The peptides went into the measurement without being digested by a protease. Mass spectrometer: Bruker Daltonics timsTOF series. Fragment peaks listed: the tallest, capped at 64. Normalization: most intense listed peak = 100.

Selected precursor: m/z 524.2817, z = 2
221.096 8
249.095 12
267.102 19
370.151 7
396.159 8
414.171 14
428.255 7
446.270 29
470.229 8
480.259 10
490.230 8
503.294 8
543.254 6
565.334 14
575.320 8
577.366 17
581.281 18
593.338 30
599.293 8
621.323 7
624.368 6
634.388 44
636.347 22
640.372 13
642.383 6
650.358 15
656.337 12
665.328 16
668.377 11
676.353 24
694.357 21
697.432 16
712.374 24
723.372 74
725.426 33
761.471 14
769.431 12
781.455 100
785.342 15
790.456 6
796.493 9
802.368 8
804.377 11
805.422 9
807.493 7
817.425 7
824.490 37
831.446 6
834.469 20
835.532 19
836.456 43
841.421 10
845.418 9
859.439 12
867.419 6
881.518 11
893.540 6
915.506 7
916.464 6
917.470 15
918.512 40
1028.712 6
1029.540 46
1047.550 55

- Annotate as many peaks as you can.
    781.455 y7
  1047.550 precursor
  634.388 y6
  918.512 y8
  446.270 internal FGKL
  712.374 b6
  694.357 b6-H2O
  581.281 b5-H2O
  577.366 y5
  414.171 b3
  249.095 b2-H2O
  859.439 b7
  841.421 b7-H2O
  599.293 b5
  396.159 b3-H2O
  916.464 b8
  831.446 a7

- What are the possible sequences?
  EHFGKLFGL [99%]

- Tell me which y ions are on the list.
  y5, y6, y7 and y8.

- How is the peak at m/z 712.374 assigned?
  The ion at m/z 712.374 is b6, corresponding to the first 6 residues (EHFGKL), charge 1+.